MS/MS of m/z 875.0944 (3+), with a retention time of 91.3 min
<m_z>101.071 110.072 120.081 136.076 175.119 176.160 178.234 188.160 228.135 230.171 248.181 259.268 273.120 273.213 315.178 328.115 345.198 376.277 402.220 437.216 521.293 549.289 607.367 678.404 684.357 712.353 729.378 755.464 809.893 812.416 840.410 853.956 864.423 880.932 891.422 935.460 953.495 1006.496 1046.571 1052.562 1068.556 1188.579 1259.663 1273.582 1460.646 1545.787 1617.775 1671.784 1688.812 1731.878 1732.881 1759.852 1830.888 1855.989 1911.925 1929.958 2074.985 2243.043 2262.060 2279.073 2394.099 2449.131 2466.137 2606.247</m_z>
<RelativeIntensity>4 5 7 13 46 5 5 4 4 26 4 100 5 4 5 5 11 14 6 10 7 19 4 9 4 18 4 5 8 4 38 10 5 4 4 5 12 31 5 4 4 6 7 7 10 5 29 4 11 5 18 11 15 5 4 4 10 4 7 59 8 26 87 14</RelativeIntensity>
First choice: [TMT6plex]-DGFYQIVNVQSDAAAVQEFDR and a sodium ion in place of a proton (+21.982 Da), position not fixed by the fragments
Est. probability: 0.90
Taxon: Bacillus subtilis
Precursor neutral mass: 2622.261 Da
Fragment ions: imm. Q (101.071) | imm. F (120.081) | imm. Y (136.076) | y1 (175.119) | int(VQ) (228.135) | intact tag (230.171) | y2-NH3 (273.120) | b1 (345.198) | b2 (402.220) | y3 (437.216) | a3 (521.293) | b3 (549.289) | a4 (684.357) | b4 (712.353) | a5 (812.416) | b5 (840.410) | y7 (864.423) | y8 (935.460) | b6 (953.495) | y9 (1006.496) | b7 (1052.562) | b12 (1617.775) | b13-NH3 (1671.784) | b13 (1688.812) | b14 (1759.852) | b15 (1830.888) | y17 (1911.925) | b16 (1929.958) | y18 (2074.985) | y20-NH3 (2262.060) | y20 (2279.073)

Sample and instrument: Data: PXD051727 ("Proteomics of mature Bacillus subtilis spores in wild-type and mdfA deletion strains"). Sampled organism(s): Bacillus subtilis PY79. Digestion of the proteins employed trypsin. Analysis was carried out on Orbitrap Fusion.